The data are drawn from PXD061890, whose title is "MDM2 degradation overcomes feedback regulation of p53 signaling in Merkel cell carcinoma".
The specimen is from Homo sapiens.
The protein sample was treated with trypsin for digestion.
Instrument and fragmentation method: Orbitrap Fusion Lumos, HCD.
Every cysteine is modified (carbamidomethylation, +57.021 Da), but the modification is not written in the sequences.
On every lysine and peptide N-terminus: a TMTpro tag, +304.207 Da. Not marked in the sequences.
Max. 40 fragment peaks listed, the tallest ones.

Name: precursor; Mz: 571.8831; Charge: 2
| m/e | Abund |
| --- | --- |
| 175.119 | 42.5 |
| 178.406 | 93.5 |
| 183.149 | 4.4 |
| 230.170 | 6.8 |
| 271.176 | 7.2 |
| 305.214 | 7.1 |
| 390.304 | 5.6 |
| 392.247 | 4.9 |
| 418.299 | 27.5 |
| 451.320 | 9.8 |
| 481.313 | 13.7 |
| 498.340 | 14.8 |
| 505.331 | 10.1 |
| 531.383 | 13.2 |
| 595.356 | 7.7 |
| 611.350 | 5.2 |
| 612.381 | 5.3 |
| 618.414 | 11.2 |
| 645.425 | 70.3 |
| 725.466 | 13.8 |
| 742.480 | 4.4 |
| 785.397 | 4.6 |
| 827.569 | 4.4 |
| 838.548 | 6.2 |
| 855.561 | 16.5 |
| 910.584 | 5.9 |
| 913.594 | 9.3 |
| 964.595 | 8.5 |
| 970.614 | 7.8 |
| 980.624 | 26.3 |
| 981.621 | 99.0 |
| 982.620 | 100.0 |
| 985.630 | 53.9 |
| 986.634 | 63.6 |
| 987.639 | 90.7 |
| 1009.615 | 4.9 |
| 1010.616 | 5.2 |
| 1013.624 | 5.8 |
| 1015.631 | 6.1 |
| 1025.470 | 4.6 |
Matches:
1. LLNPLIR: 99%
PTMs: only the fixed ones | Matched intensity: 28% | Bonds covered: 6 of 6 | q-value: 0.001 | From protein: Intron Large complex component GCFC2 (GCFC2, P16383) | Location: 497-503 | Organism: Homo sapiens
Fragment ions: 645.425 = b3+ | 175.119 = y1+ | 418.299 = b1+ | 855.561 = b5+ | 498.340 = y4+ | 725.466 = y6+ | 481.313 = y4-NH3+ | 531.383 = b2+ | 595.356 = y5-NH3+ | 271.176 = y2-NH3+ | 305.214 = intact tag | 390.304 = a1+ | 612.381 = y5+ | 827.569 = a5+ | 742.480 = b4+